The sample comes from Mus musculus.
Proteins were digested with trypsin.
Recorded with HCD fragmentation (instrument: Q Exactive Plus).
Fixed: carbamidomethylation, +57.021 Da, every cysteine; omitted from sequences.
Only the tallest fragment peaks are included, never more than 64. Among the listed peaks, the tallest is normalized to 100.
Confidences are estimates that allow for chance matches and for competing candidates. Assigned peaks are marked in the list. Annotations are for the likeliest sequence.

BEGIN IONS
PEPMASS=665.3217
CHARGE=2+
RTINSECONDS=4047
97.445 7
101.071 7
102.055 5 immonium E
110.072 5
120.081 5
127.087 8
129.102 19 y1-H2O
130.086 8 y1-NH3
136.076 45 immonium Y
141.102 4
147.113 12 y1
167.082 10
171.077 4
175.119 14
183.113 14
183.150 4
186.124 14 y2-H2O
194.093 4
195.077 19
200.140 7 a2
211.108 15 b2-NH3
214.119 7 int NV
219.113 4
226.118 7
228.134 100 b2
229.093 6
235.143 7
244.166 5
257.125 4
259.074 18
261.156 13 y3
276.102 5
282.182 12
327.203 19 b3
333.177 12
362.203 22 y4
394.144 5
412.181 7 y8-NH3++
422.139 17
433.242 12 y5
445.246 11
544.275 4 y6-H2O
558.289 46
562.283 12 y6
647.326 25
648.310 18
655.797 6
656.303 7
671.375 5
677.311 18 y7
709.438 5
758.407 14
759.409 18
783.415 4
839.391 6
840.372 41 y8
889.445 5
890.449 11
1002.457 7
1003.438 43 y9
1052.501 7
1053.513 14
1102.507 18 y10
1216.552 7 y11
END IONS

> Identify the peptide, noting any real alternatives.
1) INVYYN[Deamidated]EATGGK (very strong, 99%)